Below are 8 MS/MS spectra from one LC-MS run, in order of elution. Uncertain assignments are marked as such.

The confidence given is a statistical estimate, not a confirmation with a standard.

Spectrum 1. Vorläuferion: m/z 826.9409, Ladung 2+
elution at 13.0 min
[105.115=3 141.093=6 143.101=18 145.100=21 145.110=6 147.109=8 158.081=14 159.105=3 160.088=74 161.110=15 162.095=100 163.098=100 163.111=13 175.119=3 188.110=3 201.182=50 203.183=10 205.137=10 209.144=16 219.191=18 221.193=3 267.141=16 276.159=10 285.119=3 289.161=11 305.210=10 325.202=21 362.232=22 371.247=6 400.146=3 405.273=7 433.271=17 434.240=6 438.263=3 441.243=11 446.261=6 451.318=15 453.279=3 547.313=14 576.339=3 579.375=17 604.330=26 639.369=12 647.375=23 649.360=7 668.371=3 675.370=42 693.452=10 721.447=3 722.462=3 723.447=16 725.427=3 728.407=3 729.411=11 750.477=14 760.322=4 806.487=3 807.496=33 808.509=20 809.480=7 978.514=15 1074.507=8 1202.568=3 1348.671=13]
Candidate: (+304.21)-GANGAP(+15.99)GNDGAK(+304.21)
Reliability: 70%
What each peak is:
  305.210 intact tag
  362.232 b1
  405.273 a2
  433.271 b2
  451.318 y1
  547.313 b3
  576.339 a4
  579.375 y3
  604.330 b4
  647.375 a5
  675.370 b5
  978.514 y7
  1074.507 b9
  1202.568 b11

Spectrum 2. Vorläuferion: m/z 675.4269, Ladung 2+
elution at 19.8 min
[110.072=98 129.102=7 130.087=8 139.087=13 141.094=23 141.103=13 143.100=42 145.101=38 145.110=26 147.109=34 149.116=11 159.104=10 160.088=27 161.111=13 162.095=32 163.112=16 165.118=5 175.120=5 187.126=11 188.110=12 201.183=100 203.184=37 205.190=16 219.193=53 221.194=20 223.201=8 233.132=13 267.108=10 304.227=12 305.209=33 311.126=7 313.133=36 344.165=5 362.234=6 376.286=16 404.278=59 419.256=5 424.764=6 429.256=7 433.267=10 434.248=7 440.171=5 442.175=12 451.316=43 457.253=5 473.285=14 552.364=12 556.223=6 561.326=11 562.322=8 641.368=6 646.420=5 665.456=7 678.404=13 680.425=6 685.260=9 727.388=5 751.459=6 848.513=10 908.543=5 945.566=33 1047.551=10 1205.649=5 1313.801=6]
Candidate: (+304.21)-VPPATQK(+304.21) isolated at M+1
Reliability: 98%
What each peak is:
  305.209 intact tag
  376.286 a1
  404.278 b1
  424.764 y5++
  451.316 y1
  473.285 y6++
  680.425 y3
  751.459 y4
  848.513 y5
  945.566 y6

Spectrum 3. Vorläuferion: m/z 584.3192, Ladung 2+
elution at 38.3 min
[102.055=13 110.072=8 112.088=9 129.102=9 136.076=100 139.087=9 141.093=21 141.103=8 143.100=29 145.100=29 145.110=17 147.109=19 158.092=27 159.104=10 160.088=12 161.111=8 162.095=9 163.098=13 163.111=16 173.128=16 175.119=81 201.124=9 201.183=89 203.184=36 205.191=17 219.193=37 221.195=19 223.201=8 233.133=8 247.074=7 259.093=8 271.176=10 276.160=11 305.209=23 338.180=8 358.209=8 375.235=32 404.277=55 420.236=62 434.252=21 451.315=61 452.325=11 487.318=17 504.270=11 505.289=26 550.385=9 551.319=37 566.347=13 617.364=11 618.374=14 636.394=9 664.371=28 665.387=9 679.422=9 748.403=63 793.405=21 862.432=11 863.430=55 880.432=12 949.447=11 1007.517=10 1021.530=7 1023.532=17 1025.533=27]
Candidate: (+304.21)-DMLESIR
Reliability: 99%
What each peak is:
  102.055 imm(E)
  112.088 imm(R-NH3)
  158.092 y1-NH3
  175.119 y1
  271.176 y2-NH3
  358.209 y3-NH3
  375.235 y3
  420.236 b1
  504.270 y4
  617.364 y5
  664.371 b3
  748.403 y6
  793.405 b4
  862.432 b5-H2O
  880.432 b5

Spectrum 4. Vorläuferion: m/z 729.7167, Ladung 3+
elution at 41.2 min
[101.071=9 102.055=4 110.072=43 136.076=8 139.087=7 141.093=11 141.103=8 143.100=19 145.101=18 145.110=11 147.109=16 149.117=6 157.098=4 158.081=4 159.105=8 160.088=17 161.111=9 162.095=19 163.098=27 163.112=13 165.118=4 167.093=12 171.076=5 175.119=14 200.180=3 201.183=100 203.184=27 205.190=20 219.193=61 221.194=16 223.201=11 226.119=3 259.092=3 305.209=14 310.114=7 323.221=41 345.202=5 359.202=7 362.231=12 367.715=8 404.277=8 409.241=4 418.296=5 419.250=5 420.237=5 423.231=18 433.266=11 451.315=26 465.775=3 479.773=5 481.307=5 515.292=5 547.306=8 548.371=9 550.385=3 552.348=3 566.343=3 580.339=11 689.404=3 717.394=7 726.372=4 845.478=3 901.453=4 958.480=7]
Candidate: (+304.21)-QFHQLAAQGPQEC(+57.02)LVR isolated at M+1
Reliability: 98%
What each peak is:
  101.071 imm(Q)
  102.055 imm(E)
  110.072 imm(H)
  175.119 y1
  359.202 b3++
  423.231 b4++
  433.266 b1
  479.773 b5++
  515.292 b6++
  547.306 y4
  552.348 a2
  580.339 b2
  689.404 a3
  717.394 b3
  726.372 y13-H2O++
  901.453 y7
  958.480 y8

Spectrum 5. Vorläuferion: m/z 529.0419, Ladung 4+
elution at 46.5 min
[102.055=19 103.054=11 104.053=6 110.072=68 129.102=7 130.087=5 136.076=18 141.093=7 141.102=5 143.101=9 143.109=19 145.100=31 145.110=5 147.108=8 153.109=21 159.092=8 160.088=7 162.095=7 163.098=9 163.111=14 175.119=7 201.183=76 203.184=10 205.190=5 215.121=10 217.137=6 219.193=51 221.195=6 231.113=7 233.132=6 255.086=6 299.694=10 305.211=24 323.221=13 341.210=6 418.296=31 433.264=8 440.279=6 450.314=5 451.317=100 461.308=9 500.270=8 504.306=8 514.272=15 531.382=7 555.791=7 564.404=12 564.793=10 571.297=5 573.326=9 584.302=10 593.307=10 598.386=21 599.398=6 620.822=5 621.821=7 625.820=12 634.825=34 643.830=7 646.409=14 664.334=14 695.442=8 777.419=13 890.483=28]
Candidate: (+304.21)-LLDEDHTGTVEFK(+304.21) isolated at M+1
Reliability: 99%
What each peak is:
  102.055 imm(E)
  110.072 imm(H)
  299.694 y2++
  305.211 intact tag
  418.296 b1
  451.317 y1
  514.272 b6++
  531.382 b2
  555.791 b7-H2O++
  564.793 b7++
  584.302 b8-H2O++
  593.307 b8++
  598.386 y2
  634.825 b9-H2O++
  643.830 b9++
  646.409 b3
  890.483 b5

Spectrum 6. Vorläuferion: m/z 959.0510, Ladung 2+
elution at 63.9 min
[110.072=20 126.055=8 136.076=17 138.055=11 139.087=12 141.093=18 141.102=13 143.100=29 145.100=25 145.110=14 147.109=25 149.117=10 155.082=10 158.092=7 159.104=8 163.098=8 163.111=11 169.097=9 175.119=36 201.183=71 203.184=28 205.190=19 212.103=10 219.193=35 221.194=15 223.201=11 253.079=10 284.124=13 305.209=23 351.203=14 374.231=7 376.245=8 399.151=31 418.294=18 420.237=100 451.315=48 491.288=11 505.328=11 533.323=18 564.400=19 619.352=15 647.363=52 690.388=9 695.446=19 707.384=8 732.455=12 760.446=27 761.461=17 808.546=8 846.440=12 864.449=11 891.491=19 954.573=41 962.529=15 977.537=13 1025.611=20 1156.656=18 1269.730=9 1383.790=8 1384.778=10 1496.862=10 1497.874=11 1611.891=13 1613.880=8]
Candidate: (+304.21)-DLNLMAPGLTIQAVR isolated at M+1
Reliability: 99%
What each peak is:
  158.092 y1-NH3
  175.119 y1
  420.237 b1
  505.328 a2
  533.323 b2
  647.363 b3
  732.455 a4
  760.446 b4
  891.491 b5
  954.573 y9
  962.529 b6
  1025.611 y10
  1156.656 y11
  1269.730 y12
  1496.862 y14
  1497.874 y14 isotope

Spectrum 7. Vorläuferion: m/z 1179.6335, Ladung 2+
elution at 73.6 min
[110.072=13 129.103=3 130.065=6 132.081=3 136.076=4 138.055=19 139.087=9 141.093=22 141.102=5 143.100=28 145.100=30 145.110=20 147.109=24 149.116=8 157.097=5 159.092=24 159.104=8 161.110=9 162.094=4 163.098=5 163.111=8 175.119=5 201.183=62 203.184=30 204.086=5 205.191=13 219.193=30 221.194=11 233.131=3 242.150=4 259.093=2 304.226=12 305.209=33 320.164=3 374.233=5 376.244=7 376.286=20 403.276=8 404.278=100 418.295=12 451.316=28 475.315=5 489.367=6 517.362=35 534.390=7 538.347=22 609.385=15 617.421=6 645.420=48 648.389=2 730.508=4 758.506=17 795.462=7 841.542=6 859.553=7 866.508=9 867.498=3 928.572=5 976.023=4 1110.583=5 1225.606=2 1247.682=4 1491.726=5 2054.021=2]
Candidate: (+304.21)-VLQLTSWDEDAWASK(+304.21) isolated at M+1
Reliability: 99%
What each peak is:
  159.092 imm(W)
  242.150 internal-LQ
  305.209 intact tag
  376.286 a1
  404.278 b1
  451.316 y1
  489.367 a2
  517.362 b2
  538.347 y2
  609.385 y3
  617.421 a3
  645.420 b3
  730.508 a4
  758.506 b4
  795.462 y4
  841.542 b5-H2O
  859.553 b5
  866.508 y5
  928.572 b6-H2O
  1110.583 y7
  1225.606 y8
  1247.682 b8

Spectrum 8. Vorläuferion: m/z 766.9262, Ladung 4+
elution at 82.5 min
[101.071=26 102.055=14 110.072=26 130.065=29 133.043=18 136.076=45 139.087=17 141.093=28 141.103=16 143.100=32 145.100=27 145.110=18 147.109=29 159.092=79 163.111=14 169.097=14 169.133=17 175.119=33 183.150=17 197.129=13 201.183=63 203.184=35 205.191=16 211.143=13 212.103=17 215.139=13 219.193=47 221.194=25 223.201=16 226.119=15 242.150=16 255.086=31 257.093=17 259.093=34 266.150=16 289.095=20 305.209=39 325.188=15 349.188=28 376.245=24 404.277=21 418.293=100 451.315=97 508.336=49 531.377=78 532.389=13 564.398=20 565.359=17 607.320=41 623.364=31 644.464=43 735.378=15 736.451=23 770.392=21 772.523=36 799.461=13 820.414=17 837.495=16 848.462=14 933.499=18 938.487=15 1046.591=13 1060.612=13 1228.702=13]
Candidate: (+304.21)-LLLQC(+57.02)QVSSDPPATIIWTLN(+0.98)GK(+304.21) isolated at M+1
Reliability: 75%
What each peak is:
  101.071 imm(Q)
  133.043 imm(C(cam))
  159.092 imm(W)
  266.150 internal-PPA
  305.209 intact tag
  418.293 b1
  451.315 y1
  508.336 y2
  531.377 b2
  623.364 y3
  644.464 b3
  736.451 y4
  772.523 b4
  799.461 y12-H2O++
  837.495 y5
  1060.612 b6
  1228.702 b8-H2O

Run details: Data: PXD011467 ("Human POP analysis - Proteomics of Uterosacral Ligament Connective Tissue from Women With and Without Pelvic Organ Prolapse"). The sample was obtained from Homo sapiens. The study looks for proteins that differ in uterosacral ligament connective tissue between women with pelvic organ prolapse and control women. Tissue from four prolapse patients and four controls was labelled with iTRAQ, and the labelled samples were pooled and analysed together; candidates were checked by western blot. Sample details: material: uterosacral ligament connective tissue. Digestion: trypsin. Spectrometer: Q Exactive.